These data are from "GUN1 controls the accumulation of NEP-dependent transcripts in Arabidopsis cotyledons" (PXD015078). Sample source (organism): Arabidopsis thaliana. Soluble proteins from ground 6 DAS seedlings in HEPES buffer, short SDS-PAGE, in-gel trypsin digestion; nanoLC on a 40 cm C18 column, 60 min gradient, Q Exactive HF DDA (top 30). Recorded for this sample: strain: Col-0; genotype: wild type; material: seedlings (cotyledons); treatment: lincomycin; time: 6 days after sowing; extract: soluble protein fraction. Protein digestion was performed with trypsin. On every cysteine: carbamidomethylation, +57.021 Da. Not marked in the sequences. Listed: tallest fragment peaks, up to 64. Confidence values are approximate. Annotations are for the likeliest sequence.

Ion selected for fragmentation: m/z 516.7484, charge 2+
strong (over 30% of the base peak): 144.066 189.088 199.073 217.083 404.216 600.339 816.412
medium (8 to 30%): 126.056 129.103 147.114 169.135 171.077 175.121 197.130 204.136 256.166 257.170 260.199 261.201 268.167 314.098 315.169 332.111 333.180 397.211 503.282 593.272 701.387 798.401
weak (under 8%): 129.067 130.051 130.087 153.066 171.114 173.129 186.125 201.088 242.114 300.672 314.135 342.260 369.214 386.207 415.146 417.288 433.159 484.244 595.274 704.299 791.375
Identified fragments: 147.114 = y1 +K, 204.136 = y2 +G, 333.180 = y3 +E, 404.216 = y4 +A, 503.282 = y5 +V, 600.339 = y6 +P, 300.672 = y6(2+), 701.387 = y7 +T, 816.412 = y8 +D, 217.083 = b2 +DT, 332.111 = b3 +D, 433.159 = b4 +T, 129.103 = y1-H2O, 130.087 = y1-NH3, 186.125 = y2-H2O, 315.169 = y3-H2O, 386.207 = y4-H2O, 798.401 = y8-H2O, 199.073 = b2-H2O, 314.098 = b3-H2O, 415.146 = b4-H2O, 189.088 = a2, 169.135 = int PV-CO, 171.114 = int VA, 197.130 = int PV, 201.088 = int AE, 268.167 = int PVA, 314.135 = int DTP, 369.214 = int TPVA, 397.211 = int PVAE
Candidates, best first:
1) DTDTPVAEGK | near certain, 99%
PTMs: none
Elemental formula: C42H69N11O19
Calculated monoisotopic mass: 1031.4771 Da
Precursor mass error: +5.0 ppm
Intensity explained: 76%
Backbone bonds with an ion: 8 of 9
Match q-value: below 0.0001
Order not shown by the fragments: D1-T2